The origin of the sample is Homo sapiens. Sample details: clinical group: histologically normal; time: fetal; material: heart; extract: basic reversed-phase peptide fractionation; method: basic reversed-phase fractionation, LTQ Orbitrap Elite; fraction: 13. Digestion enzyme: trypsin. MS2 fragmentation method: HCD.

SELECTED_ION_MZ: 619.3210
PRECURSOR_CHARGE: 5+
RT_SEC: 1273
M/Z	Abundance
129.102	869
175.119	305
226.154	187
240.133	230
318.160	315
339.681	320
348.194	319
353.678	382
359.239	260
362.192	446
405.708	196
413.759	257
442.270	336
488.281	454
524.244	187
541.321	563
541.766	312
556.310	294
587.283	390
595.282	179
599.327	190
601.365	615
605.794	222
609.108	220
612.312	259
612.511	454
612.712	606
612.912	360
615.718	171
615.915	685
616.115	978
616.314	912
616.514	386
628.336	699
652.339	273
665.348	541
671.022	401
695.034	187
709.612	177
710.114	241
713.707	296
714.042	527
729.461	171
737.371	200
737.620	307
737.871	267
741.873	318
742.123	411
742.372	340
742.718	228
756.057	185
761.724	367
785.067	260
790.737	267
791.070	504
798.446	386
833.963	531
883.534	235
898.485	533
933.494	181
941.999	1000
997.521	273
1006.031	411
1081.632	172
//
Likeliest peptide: KEKEHASGSGAQSEAAGRTEPTGPKLEALR (prob. 99%)
Modifications: none | Theoretical neutral mass: 3091.5647 Da | Mass error: +1.3 ppm | Intensity explained: 69% | Neutral mass: 3091.569 Da | Order taken from the database: K1-H5, G10-A11, A16-E20, P21-T22, A28-L29
Annotation: y(18)++ at 941.999; parent-NH3^5 iso1 at 616.115; parent-NH3^5 iso2 at 616.314; y(18)+++ at 628.336; parent-NH3^5 at 615.915; y(5) at 601.365; y(10)++ at 541.321; y(17)++ at 898.485; y(16)++ at 833.963; y(21)+++ iso1 at 714.042; y(24)+++ iso1 at 791.070; y(4) at 488.281; b(6)++ at 362.192; y(19)++ at 1006.031; y(19)+++ at 671.022; y(15)++ at 798.446; parent-NH3^5 iso3 at 616.514; b(6)-NH3++ at 353.678; y(23)+++ at 761.724; y(8)++ at 442.270; b(5)-NH3++ at 318.160; b(11)++ at 541.766; y(1) at 175.119; y(21)+++ at 713.707; y(16)+++ at 556.310; y(19)-NH3++ at 997.521; b(5) at 652.339; y(24)+++ at 790.737; y(3) at 359.239; y(7)++ at 413.759; y(8) at 883.534; b(2)-H2O at 240.133; y(22)+++ at 742.718; b(12)++ at 605.794; b(7)++ at 405.708; y(17)+++ at 599.327; internal PK at 226.154; internal EKEH at 524.244; y(18)-NH3++ at 933.494; y(10) at 1081.632; parent-H2O^5 at 615.718; y(6) at 729.461